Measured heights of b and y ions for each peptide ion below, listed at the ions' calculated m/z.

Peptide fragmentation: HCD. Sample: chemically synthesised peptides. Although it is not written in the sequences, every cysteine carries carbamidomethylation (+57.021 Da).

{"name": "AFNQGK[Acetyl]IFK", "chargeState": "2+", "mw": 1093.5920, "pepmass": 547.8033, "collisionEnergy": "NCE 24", "peaks": {"219.11": [51, "b2"], "333.16": [19, "b3"], "381.73": [5, "y6++"], "438.75": [80, "y7++"], "461.21": [12, "b4"], "512.28": [21, "y8++"], "518.24": [2, "b5"], "577.37": [7, "y4"], "634.39": [98, "y5"], "762.45": [34, "y6"], "876.49": [100, "y7"], "1023.56": [1, "y8"]}}

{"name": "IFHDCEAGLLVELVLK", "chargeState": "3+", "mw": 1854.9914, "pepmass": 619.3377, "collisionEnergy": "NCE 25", "peaks": {"147.11": [5, "y1"], "260.20": [6, "y2"], "350.73": [9, "y6++"], "359.27": [5, "y3"], "401.66": [4, "b6++"], "407.28": [23, "y7++"], "437.18": [5, "b7++"], "463.82": [3, "y8++"], "465.69": [12, "b8++"], "472.35": [10, "y4"], "522.23": [33, "b9++"], "578.78": [15, "b10++"], "601.39": [42, "y5"], "628.31": [5, "b11++"], "692.83": [10, "b12++"], "700.46": [100, "y6"], "749.37": [6, "b13++"], "798.43": [1, "y14++"], "798.91": [2, "b14++"], "802.32": [8, "b6"], "813.54": [69, "y7"], "873.36": [11, "b7"], "926.63": [6, "y8"], "930.38": [65, "b8"], "983.65": [16, "y9"], "1043.46": [72, "b9"], "1054.69": [3, "y10"], "1156.55": [13, "b10"]}}

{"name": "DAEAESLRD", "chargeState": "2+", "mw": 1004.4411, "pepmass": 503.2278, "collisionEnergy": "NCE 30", "peaks": {"134.04": [25, "y1"], "187.07": [72, "b2"], "290.15": [16, "y2"], "316.11": [34, "b3"], "387.15": [10, "b4"], "403.23": [13, "y3"], "490.26": [56, "y4"], "619.30": [65, "y5"], "690.34": [100, "y6"], "819.38": [45, "y7"]}}

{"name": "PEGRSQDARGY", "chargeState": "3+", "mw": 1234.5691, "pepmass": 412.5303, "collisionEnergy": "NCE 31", "peaks": {"182.08": [4, "y1"], "220.62": [1, "b4++"], "227.10": [3, "b2"], "239.10": [4, "y2"], "385.68": [3, "b7++"], "466.24": [22, "y4"], "505.24": [46, "y9++"], "569.77": [100, "y10++"], "581.27": [4, "y5"], "709.33": [1, "y6"], "796.36": [3, "y7"]}}

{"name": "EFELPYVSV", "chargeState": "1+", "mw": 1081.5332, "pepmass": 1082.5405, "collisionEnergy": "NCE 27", "peaks": {"277.12": [4, "b2"], "304.19": [5, "y3"], "406.16": [25, "b3"], "467.25": [1, "y4"], "519.24": [13, "b4"], "564.30": [100, "y5"], "616.30": [6, "b5"], "677.39": [11, "y6"], "779.36": [11, "b6"], "878.43": [32, "b7"], "965.46": [7, "b8"]}}

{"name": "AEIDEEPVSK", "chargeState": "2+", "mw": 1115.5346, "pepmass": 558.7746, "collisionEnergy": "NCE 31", "peaks": {"147.11": [2, "y1"], "201.09": [65, "b2"], "234.14": [16, "y2"], "333.21": [4, "y3"], "430.27": [71, "y4"], "458.73": [5, "y8++"], "559.31": [23, "y5"], "688.35": [29, "y6"], "803.38": [100, "y7"], "916.46": [67, "y8"]}}

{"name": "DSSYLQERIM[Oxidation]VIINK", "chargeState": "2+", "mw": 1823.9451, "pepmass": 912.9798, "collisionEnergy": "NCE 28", "peaks": {"147.11": [25, "y1"], "261.16": [100, "y2"], "290.10": [4, "b3"], "374.24": [68, "y3"], "453.16": [10, "b4"], "487.32": [32, "y4"], "490.23": [4, "b8++"], "566.25": [10, "b5"], "586.39": [7, "y5"], "620.29": [29, "b10++"], "669.82": [49, "b11++"], "726.36": [16, "b12++"], "768.43": [6, "y12++"], "811.95": [8, "y13++"], "855.47": [43, "y14++"], "979.45": [10, "b8"], "1092.53": [15, "b9"], "1131.66": [8, "y9"], "1239.57": [16, "b10"], "1259.71": [10, "y10"], "1338.64": [32, "b11"], "1451.72": [64, "b12"], "1564.80": [60, "b13"], "1678.85": [14, "b14"]}}